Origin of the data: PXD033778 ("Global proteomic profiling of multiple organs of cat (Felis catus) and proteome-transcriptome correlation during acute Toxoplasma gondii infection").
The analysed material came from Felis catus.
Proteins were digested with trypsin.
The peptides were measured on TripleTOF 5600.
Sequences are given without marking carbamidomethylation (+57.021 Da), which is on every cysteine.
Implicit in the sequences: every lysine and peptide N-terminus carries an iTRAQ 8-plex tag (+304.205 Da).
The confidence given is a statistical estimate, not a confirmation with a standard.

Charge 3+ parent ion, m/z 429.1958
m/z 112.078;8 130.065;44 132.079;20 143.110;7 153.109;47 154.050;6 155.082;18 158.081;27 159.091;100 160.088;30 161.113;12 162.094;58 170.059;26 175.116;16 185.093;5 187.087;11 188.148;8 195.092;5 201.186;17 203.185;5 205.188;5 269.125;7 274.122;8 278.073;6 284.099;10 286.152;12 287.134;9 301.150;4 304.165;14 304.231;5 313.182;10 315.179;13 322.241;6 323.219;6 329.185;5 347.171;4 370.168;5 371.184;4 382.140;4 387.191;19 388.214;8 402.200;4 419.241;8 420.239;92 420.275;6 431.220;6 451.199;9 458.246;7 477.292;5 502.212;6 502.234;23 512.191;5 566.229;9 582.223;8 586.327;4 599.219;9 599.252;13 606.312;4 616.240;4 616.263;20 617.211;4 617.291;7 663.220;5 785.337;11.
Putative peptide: DWNDM(ox)ER
P(correct): 99%
Chemical formula: C46[13C]7H80N15[15N]O19S
Calculated monoisotopic mass: 1284.5712 Da
Explained intensity: 29%
Cleavages seen: 6 of 6
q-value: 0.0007
Measured neutral mass: 1284.566 Da
Peak assignments: 159.091: imm(W), 175.116: y1, 286.152: y2-H2O, 287.134: y2-NH3, 304.165: y2, 420.239: b1, 451.199: y3, 566.229: y4, 606.312: b2